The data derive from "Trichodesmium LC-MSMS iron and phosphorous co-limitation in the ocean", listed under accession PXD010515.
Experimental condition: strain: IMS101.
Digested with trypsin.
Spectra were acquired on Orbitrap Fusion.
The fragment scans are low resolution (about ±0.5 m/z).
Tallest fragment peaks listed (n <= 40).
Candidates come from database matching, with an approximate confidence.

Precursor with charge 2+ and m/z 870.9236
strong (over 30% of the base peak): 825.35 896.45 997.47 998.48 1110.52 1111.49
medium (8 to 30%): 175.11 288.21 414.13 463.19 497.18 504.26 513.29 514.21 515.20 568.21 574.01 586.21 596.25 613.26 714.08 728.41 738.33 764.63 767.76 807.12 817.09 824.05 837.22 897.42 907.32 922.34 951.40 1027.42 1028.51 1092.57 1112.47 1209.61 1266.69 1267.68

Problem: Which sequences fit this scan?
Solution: TSDGNGVLTASFSSEIR (prob. 99%)

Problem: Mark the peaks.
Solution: 175.11 y1; 288.21 y2; 504.26 y4; 738.33 y6; 825.35 y7; 896.45 y8; 997.47 y9; 1110.52 y10; 1209.61 y11; 1266.69 y12; 1092.57 y10-H2O; 596.25 y11-H2O^2+; 514.21 b6-H2O; 515.20 b6-NH3; 613.26 b7-H2O; 897.42 y8 13C; 998.48 y9 13C; 1111.49 y10 13C; 1267.68 y12 13C

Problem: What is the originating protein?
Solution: Chromophore lyase CpcS/CpeS 3 (cpcS3, Q10XB0), residues 156 to 172.

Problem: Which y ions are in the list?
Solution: y1, y2, y4, y6, y7, y8, y9, y10, y11 and y12.